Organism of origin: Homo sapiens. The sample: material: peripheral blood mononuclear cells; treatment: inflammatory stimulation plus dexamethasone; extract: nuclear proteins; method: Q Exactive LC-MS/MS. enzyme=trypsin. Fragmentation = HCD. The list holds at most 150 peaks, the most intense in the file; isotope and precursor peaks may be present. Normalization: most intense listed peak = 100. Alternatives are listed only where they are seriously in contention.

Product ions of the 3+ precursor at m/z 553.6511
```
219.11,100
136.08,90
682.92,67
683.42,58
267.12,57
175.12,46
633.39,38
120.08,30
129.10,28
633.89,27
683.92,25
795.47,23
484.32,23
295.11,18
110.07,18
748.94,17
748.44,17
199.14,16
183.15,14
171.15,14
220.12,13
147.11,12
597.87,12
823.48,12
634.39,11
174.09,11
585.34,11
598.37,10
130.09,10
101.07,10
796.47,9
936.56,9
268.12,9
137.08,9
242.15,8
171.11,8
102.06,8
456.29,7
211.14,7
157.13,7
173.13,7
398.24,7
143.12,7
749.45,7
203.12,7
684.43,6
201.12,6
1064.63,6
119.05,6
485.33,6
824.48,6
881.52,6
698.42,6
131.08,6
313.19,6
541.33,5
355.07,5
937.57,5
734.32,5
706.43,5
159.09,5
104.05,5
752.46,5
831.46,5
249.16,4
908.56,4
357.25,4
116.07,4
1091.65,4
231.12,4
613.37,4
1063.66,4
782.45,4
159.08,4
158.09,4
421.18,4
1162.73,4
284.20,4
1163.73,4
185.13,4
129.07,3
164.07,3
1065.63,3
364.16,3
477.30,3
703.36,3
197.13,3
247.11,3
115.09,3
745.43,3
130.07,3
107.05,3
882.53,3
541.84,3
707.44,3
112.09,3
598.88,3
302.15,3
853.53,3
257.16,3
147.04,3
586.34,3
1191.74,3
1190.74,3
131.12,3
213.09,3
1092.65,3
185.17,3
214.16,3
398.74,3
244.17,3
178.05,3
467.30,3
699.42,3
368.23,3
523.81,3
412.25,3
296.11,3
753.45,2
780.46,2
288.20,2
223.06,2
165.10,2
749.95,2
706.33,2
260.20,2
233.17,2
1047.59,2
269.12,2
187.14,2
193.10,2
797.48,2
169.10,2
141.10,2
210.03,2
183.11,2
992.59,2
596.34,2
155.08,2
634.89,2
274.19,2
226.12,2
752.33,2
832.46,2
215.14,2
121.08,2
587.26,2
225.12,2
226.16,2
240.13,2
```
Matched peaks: y1 +R 175.12; y2 +V 274.19; y4 +PL 484.32; y5 +E 613.37; y8^2 +IAR 477.30; y9^2 +Q 541.33; y10^2 +L 597.87; y11^2 +A 633.39; y12^2 +V 682.92; y13^2 +M 748.44; b2 +YM 295.11; y1-17 158.09; y2-17 257.16; y4-17 467.30; y5-17 596.34; y7-17 823.48; y8-17 936.56; y9-17 1064.63; a2 267.12; VA-28 internal 143.12; AL-28 internal 157.13; VA internal 171.11; PL-28 internal 183.15; AL internal 185.13; MV-28 internal 203.12; PL internal 211.14; LQ-28 internal 214.16; MV internal 231.12; LQ internal 242.15; VAL internal 284.20; MVA internal 302.15; ALQ internal 313.19; VALQ internal 412.25; Q immonium 101.07; E immonium 102.06; M immonium 104.05; R-17 immonium 112.09; Y immonium 136.08; Y immonium M+1 137.08; a2 M+1 268.12; b2 M+1 296.11; y4 M+1 485.33; y9^2 M+1 541.84; y10^2 M+1 598.37; y10^2 M+2 598.88; y11^2 M+1 633.89; y11^2 M+2 634.39; y11^2 M+3 634.89; y12^2 M+1 683.42; y12^2 M+2 683.92; y12^2 M+3 684.43; y13^2 M+1 748.94; y13^2 M+2 749.45; y13^2 M+3 749.95; y7-17 M+1 824.48; y8-17 M+1 937.57; y9-17 M+1 1065.63
ID: YMVALQIAREPLVR
Probability correct: 99%
Theoretical neutral mass: 1657.9338 Da
Precursor error: -1.4 ppm
Intensity explained: 57%
Backbone bonds with an ion: 10 of 13
Species: Homo sapiens
Observed mass: 1657.931 Da
Residues whose order the peaks leave open: I7-R9, P11-L12